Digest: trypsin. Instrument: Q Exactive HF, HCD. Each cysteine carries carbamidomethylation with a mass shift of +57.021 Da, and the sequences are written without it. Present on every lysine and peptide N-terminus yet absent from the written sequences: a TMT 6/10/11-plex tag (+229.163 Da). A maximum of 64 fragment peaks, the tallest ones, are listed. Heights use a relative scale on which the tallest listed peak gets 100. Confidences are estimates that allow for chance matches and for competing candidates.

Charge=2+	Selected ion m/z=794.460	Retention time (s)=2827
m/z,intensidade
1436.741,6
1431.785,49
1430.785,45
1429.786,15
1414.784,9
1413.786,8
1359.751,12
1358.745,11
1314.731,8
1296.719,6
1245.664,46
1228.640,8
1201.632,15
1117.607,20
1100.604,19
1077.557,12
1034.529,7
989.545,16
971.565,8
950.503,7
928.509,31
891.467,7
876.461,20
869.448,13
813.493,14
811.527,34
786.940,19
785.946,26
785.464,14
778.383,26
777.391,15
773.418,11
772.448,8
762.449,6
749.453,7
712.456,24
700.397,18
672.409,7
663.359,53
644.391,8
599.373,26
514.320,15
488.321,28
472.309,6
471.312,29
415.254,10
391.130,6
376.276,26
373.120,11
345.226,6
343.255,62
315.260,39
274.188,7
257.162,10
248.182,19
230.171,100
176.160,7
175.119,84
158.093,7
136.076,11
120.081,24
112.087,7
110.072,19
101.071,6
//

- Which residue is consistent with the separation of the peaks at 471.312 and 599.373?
  Peak-to-peak difference 128.061; matches glutamine (Q), residue mass 128.059.

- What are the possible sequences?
  1. IQQLVCETIVR, probability 99%

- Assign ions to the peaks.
  101.071,imm. Q
112.087,imm. R-NH3
158.093,y1-NH3
175.119,y1
230.171,cleaved tag
257.162,y2-NH3
274.188,y2
315.260,a1
343.255,b1
373.120,internal CET-H2O
391.130,internal CET
471.312,b2
488.321,y4
599.373,b3
712.456,b4
777.391,y6
785.946,precursor-NH3²⁺
811.527,b5
876.461,y7
971.565,b6
989.545,y8
1100.604,b7
1117.607,y9
1228.640,y10-NH3
1245.664,y10
1296.719,b9-H2O
1314.731,b9
1413.786,b10
1414.784,b10+i

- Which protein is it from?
  eIF-2-alpha kinase GCN2 (Eif2ak4, D4A7V9), residues 1063 to 1073.

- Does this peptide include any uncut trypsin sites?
  None were missed.

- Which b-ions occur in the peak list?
  b1, b2, b3, b4, b5, b6, b7, b9 and b10.

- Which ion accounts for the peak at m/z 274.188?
  Identity of m/z 274.188: y2 - the last 2 residues (VR), charge 1+.